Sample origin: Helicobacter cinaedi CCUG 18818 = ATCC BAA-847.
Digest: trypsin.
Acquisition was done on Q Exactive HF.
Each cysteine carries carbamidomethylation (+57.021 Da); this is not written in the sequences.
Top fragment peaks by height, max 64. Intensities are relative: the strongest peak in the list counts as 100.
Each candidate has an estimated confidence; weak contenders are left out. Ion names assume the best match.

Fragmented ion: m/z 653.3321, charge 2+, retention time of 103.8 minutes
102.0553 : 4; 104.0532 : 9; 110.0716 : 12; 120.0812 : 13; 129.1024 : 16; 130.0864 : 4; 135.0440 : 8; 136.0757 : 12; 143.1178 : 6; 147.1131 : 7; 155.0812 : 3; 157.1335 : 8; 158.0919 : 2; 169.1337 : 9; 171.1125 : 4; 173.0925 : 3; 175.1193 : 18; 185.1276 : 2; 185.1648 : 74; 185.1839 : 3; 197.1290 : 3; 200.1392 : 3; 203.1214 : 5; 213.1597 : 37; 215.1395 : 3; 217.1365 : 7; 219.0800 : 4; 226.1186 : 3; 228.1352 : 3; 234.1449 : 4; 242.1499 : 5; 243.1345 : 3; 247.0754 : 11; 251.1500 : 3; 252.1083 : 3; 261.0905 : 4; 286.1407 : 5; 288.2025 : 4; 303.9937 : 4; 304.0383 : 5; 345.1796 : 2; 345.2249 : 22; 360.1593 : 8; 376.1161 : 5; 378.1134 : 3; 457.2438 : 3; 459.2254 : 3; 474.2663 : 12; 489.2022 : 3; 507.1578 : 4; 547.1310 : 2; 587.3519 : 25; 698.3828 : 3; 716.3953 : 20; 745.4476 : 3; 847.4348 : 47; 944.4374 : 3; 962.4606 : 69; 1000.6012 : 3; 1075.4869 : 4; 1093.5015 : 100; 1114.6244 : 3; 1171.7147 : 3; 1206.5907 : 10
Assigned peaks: 175.1193 is y1 +R, 288.2025 is y2 +I, 345.2249 is y3 +G, 474.2663 is y4 +E, 587.3519 is y5 +L, 716.3953 is y6 +E, 847.4348 is y7 +M, 962.4606 is y8 +D, 1093.5015 is y9 +M, 1206.5907 is y10 +L, 213.1597 is b2 +VL, 459.2254 is b4 +MD, 158.0919 is y1-NH3, 457.2438 is y4-NH3, 698.3828 is y6-H2O, 1075.4869 is y9-H2O, 185.1648 is a2, 143.1178 is int. GI-CO, 171.1125 is int. GI, 215.1395 is int. EL-CO, 219.0800 is int. MD-CO, 243.1345 is int. EL, 247.0754 is int. MD, 261.0905 is int. ME, 360.1593 is int. LMD, 376.1161 is int. DME, 378.1134 is int. MDM, 489.2022 is int. DMEL, 507.1578 is int. MDME, 102.0553 is imm(E), 104.0532 is imm(M)
Putative peptide: VLMDMELEGIR, probability 0.99
Chemical formula: C55H96N14O18S2 | Calculated mass: 1304.6468 Da | Precursor mass error: +2.1 ppm | Matched intensity: 75% | Cleavages seen: 10 of 10 | Protein: DNA polymerase I (polA, A0AAI8MQY8) | Residues: 527-537 | Taxon: Helicobacter cinaedi